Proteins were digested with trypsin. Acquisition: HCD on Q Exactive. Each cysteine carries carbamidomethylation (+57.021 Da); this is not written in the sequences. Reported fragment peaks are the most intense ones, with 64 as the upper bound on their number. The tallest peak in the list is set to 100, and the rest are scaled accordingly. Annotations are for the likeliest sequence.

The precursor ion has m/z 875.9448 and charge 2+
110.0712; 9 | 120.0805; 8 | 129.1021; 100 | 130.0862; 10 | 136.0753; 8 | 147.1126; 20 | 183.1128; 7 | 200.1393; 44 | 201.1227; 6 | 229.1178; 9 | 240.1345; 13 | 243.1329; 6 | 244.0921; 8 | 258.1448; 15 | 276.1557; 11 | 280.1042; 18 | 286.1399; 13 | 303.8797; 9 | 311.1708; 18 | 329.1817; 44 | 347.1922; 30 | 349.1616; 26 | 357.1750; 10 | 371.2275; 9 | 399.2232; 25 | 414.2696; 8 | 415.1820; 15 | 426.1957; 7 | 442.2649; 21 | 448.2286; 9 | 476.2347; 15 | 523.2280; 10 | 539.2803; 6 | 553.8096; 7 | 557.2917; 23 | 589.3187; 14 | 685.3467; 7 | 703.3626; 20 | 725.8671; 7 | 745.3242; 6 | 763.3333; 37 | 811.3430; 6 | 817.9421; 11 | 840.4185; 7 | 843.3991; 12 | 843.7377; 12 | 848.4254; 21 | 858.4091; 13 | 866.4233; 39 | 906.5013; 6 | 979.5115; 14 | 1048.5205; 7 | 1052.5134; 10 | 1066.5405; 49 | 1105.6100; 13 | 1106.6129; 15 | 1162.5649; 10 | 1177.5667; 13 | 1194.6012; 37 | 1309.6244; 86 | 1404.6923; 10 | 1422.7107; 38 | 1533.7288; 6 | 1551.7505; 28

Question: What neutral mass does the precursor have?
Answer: With 1.00728 as the proton mass, (m/z − 1.00728) × 2 = 1749.875 Da.

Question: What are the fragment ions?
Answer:
y1-H2O	129.1021
y9	1066.5405
y3-H2O	329.1817
y7	866.4233
y10	1194.6012
y3	347.1922
y6	703.3626
y1	147.1126
y4	476.2347
b2	258.1448
y5	589.3187
y8	979.5115
b2-H2O	240.1345
y10-NH3	1177.5667
y2	276.1557
y1-NH3	130.0862
int(NLE)	357.1750
b3	371.2275
immonium Y	136.0753
y6-H2O	685.3467
y9-H2O	1048.5205

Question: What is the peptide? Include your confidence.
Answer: KELWQSIYNLEAEK
ID confidence: probable

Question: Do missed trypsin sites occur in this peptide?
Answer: 1 found, after K1.

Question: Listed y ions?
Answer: y1, y2, y3, y4, y5, y6, y7, y8, y9 and y10.

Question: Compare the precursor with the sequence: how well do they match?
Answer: Using the theoretical m/z of 875.9542, one obtains an error of -10.7 ppm.